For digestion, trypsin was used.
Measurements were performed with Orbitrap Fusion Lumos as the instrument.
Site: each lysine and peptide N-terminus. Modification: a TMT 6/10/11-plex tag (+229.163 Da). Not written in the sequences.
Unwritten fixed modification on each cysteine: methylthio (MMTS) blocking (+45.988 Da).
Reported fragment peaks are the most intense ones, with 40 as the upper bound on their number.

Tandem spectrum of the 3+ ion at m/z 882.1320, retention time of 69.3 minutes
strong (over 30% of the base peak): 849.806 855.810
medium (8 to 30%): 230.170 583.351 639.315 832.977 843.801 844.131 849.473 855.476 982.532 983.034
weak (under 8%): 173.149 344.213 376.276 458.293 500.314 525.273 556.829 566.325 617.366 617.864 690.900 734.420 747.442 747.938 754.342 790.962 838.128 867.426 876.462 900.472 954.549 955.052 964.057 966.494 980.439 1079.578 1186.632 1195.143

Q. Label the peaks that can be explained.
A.
* 376.276 = y1 +K
* 525.273 = y2 +C
* 639.315 = y3 +N
* 754.342 = y4 +D
* 867.426 = y5 +L
* 966.494 = y6 +V
* 1079.578 = y7 +L
* 832.977 = y10(2+) +VKE
* 982.532 = y13(2+) +PSD
* 344.213 = b1 +N
* 500.314 = b2 +R
* 980.439 = b6
* 583.351 = b3-98
* 734.420 = b9-98(2+)
* 790.962 = b10-98(2+)
* 954.549 = b13-98(2+)
* 849.473 = prec-98(3+)
* 876.462 = prec-17(3+)
* 230.170 = whole tag
* 983.034 = y13(2+) 13C

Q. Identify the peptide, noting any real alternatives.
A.
#1 NRT[Phospho]PSDVKELVLDNCK (98%)

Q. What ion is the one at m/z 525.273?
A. That peak, m/z 525.273, is y2: the last 2 residues (CK), charge 1+.

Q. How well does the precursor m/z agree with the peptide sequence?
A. The computed m/z is 882.1317; the error is therefore +0.3 ppm.

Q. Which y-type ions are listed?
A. y1, y2, y3, y4, y5, y6, y7, y10 and y13.